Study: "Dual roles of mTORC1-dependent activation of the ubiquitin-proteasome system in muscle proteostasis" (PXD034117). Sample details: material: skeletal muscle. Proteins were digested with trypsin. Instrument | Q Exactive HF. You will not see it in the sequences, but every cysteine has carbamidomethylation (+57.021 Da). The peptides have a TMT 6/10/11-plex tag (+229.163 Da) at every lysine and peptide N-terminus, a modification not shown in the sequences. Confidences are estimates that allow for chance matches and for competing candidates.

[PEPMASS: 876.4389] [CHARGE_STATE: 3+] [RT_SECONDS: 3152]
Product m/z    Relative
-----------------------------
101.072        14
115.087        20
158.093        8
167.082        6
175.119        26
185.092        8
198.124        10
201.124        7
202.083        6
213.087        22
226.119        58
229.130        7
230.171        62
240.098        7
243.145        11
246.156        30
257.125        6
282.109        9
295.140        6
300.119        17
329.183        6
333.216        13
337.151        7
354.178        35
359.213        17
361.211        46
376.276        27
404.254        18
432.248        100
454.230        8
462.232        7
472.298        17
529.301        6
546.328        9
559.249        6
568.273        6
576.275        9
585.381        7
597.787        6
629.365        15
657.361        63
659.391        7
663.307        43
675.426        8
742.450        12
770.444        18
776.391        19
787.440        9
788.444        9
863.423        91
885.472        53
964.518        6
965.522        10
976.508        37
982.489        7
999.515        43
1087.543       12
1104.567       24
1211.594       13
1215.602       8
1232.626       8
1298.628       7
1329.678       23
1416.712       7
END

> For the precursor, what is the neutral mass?
The value is 2626.295 Da, the product of (m/z − 1.00728) and 3.

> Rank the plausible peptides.
MAPQLDNPDSPQQISISNSEAR (prob. 0.99)

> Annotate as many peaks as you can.
b2 at 432.248, y8 at 863.423, b4 at 657.361, cleaved tag at 230.171, int(PQ) at 226.119, b6 at 885.472, b1 at 361.211, b7 at 999.515, y6 at 663.307, y9 at 976.508, int(PQQ) at 354.178, y2 at 246.156, y1 at 175.119, y10 at 1104.567, y12 at 1329.678, int(PD) at 213.087, y7 at 776.391, b5 at 770.444, a2 at 404.254, int(PDS) at 300.119, a4 at 629.365, immonium Q at 101.072, a1 at 333.216, b9 at 1211.594, a5 at 742.450, y10-NH3 at 1087.543, int(PQ-CO) at 198.124, y5 at 576.275, int(PDS-H2O) at 282.109, int(SP) at 185.092, y11 at 1232.626, y11-NH3 at 1215.602, int(PQLD) at 454.230, y1-NH3 at 158.093, b10 at 1298.628, y13 at 1416.712, int(IS) at 201.124, y4 at 462.232, y2-NH3 at 229.130, b7-NH3 at 982.489, int(SN) at 202.083, b3 at 529.301, int(QIS) at 329.183, int(SP-H2O) at 167.082, int(PQLDN) at 568.273, y5-NH3 at 559.249, int(QQ) at 257.125

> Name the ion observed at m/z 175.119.
At m/z 175.119 the ion is y1, which denotes the last residue (R), charge 1+.

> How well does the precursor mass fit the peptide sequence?
The calculated m/z comes out at 876.4359, for an error of +3.4 ppm.